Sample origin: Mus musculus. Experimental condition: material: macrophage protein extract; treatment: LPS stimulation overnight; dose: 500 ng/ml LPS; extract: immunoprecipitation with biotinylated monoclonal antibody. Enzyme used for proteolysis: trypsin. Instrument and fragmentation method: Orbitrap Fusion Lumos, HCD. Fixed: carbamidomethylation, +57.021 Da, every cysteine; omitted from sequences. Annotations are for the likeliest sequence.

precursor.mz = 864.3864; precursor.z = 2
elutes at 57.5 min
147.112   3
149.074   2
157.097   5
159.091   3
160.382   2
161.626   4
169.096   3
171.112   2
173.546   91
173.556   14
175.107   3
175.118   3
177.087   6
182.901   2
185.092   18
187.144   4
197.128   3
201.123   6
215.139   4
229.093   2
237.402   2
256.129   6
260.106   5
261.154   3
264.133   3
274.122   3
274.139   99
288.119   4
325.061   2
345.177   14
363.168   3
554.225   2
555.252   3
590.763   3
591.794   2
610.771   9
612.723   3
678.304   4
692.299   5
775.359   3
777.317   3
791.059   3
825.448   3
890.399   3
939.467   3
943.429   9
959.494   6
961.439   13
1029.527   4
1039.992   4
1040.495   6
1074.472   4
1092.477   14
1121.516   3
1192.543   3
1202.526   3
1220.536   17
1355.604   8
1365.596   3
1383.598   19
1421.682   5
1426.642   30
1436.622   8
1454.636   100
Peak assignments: y2 +SA (177.087), y3 +P (274.139), y4 +A (345.177), b6 (777.317), b7 +L (890.399), b8 +A (961.439), b9 +M (1092.477), b10 +Q (1220.536), b10++ (610.771), b11 +Y (1383.598), b11++ (692.299), b12 +A (1454.636), y3-H2O (256.129), b8-H2O (943.429), b9-H2O (1074.472), b10-H2O (1202.526), b11-H2O (1365.596), b12-H2O (1436.622), a10 (1192.543), a11 (1355.604), a12 (1426.642), int. PS-CO (157.097), int. AP (169.096), int. PS (185.092), int. MQ (260.106), int. QYA (363.168)
Rank 1: ENDFDRLAMQYAPSA 99%
PTMs: none
Formula: C74H110N20O26S
Calculated mass: 1726.7621 Da
Precursor mass error: -2.2 ppm
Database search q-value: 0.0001
Protein's organism: Mus musculus
Precursor neutral mass: 1726.758 Da
Residues whose order the peaks leave open: E1-R6, S14-A15